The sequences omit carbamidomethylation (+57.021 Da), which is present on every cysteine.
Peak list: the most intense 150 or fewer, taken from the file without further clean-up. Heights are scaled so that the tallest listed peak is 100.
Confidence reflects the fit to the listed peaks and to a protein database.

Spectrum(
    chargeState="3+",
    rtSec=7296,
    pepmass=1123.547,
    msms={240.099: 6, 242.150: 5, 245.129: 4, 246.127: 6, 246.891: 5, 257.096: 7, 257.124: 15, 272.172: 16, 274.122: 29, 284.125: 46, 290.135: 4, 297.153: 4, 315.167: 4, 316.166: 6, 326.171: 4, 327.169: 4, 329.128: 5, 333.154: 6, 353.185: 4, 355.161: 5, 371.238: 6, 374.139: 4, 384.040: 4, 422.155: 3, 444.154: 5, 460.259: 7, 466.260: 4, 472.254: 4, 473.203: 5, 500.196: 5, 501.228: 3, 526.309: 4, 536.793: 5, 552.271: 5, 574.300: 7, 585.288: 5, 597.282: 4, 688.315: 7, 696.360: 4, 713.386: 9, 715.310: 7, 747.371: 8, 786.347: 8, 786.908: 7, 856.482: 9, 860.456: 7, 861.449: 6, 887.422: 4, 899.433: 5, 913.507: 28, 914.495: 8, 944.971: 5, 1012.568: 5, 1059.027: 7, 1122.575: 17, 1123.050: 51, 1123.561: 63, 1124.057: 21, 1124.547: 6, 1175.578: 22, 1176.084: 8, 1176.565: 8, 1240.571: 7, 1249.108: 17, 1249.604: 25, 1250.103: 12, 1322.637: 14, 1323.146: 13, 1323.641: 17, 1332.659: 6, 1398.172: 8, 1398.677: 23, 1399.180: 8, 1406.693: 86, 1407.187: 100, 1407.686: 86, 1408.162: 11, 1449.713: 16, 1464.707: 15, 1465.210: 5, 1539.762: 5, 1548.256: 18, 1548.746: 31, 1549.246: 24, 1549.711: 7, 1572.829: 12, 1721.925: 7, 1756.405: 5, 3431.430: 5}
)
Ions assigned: y3 (460.259), y6 (747.371), y9^2 (552.271), y13 (1572.829), y13^2 (786.908), y16^2 (944.971), y20^2 (1175.578), y21^2 (1249.108), y22^2 (1322.637), y24^2 (1406.693), y27^2 (1548.256), b2 (274.122), y21-NH3^2 (1240.571), y24-NH3^2 (1398.172), y27-NH3^2 (1539.762), a2 (246.127), PAD internal (284.125), PAF internal (316.166), CPA internal (329.128), ADPA internal (355.161), CPAD internal (444.154), y20^2 M+1 (1176.084), y21^2 M+1 (1249.604), y21^2 M+2 (1250.103), y22^2 M+1 (1323.146), y22^2 M+2 (1323.641), y24-NH3^2 M+1 (1398.677), y24-NH3^2 M+2 (1399.180), y24^2 M+1 (1407.187), y24^2 M+2 (1407.686), y27^2 M+1 (1548.746), y27^2 M+2 (1549.246)
ID: ICPADPAFFSFINNSDLWVANIETGEERR, probability 90%
Modified residues: only the fixed ones
Chemical formula: C150H222N40O47S
Calculated mass: 3367.5932 Da
Share of listed intensity explained: 57%
Protein match: Dipeptidyl peptidase 9 (DPP9, Q86TI2)
Species: Homo sapiens

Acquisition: Origin (species): Homo sapiens. Recorded for this sample: strain: SW1710; material: cultured cells; genotype: HDAC5 overexpression (lentiviral); health: urothelial carcinoma; medium: DMEM GlutaMAX with 10% fetal calf serum. Enzyme: trypsin. The instrument in this experiment was Q Exactive; ions were fragmented by HCD.